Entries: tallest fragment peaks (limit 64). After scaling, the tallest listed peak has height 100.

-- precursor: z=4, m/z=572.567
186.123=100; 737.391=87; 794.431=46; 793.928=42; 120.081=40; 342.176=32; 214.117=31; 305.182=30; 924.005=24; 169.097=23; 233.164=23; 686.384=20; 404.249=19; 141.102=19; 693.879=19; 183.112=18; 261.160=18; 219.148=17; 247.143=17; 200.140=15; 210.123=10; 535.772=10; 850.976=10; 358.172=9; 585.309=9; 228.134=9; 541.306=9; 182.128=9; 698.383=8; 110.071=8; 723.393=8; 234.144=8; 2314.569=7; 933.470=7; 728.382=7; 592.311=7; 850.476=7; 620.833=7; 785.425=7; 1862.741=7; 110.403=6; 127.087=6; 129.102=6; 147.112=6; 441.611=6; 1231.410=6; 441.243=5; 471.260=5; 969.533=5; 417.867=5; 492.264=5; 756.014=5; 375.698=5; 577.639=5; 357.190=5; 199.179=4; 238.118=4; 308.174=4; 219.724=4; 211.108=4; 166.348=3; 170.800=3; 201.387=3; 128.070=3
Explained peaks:
| m/z | ion |
|---|---|
| 147.112 | y1 +K |
| 234.144 | y2 +S |
| 305.182 | y3 +A |
| 404.249 | y4 +V |
| 541.306 | y5 +H |
| 969.533 | y9 |
| 693.879 | y13^2+ |
| 737.391 | y14^2+ +S |
| 793.928 | y15^2+ +I |
| 850.476 | y16^2+ +L |
| 924.005 | y17^2+ +F |
| 214.117 | b2 +NV |
| 342.176 | b3 +Q |
| 441.243 | b4 +V |
| 129.102 | y1-H2O |
| 728.382 | y14-H2O^2+ |
| 785.425 | y15-NH3^2+ |
| 186.123 | a2 |
| 200.140 | internal-VQ-CO |
| 219.148 | internal-VF-CO |
| 228.134 | internal-VQ |
| 233.164 | internal-FL-CO |
| 247.143 | internal-VF |
| 261.160 | internal-FL |
| 110.071 | imm H |
| 120.081 | imm F |
| 794.431 | y15^2+ 13C |
| 850.976 | y16^2+ 13C |
Possible identities:
1. NVQVFLISGGFRSIVEHVASK (99%)
Modified residues: none
Molecular formula: C104H167N29O29
Intensity explained: 71%
Bonds covered: 13 of 20
Protein: Phosphoserine phosphatase (PSPH, P78330)
Residues: 102-122
Organism: Homo sapiens
Observed mass: 2286.239 Da
Residues the ladder does not order: N1-V2, G9-R12, S13-E16

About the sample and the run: Sampled organism(s): Homo sapiens. enzyme=trypsin. Tandem mass spectra were obtained by HCD.